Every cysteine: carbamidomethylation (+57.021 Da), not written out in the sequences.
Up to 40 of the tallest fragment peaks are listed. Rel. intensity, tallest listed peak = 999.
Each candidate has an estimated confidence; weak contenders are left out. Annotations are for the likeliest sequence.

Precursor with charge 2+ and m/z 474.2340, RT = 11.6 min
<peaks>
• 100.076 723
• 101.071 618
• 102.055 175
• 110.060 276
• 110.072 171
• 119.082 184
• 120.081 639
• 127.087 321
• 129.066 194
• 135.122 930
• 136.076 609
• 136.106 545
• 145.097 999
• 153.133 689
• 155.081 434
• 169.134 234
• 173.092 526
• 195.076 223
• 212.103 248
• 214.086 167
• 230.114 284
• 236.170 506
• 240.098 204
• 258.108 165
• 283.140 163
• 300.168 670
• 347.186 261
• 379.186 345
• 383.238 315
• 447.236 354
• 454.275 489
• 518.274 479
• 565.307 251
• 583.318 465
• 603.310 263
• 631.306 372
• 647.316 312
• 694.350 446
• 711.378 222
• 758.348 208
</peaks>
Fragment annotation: 145.097 a2 | 135.122 y1-18 | 153.133 y1 | 300.168 y2 | 120.081 imm. F | 101.071 imm. Q | 136.106 y1-17 | 173.092 b2 | 236.170 y2-64 | 454.275 y4-64 | 518.274 y4 | 583.318 y5-64 | 155.081 b2-18 | 447.236 y3 | 379.186 y6-18^2+ | 383.238 y3-64 | 647.316 y5 | 230.114 internal-TQ | 212.103 internal-TQ-18 | 711.378 y6-64 | 758.348 y6-17 | 240.098 internal-QE-18 | 102.055 imm. E | 258.108 internal-QE | 283.140 b3-18
Top hit: ATQEAFM[Oxidation]K[Label:13C(6)], probability 0.99
Mods: oxidation on M7 and a heavy SILAC label on K8; Chemical formula: C34[13C]6H64N10O14S; Theoretical neutral mass: 946.4525 Da; Mass error: +0.9 ppm; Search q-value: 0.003; Source protein: Fructose-bisphosphate aldolase B (Aldob, Q91Y97)

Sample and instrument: Sampled organism(s): Mus musculus. Conditions of this sample: treatment: germ-free. Proteins were subjected to digestion with trypsin. Frag. method: HCD.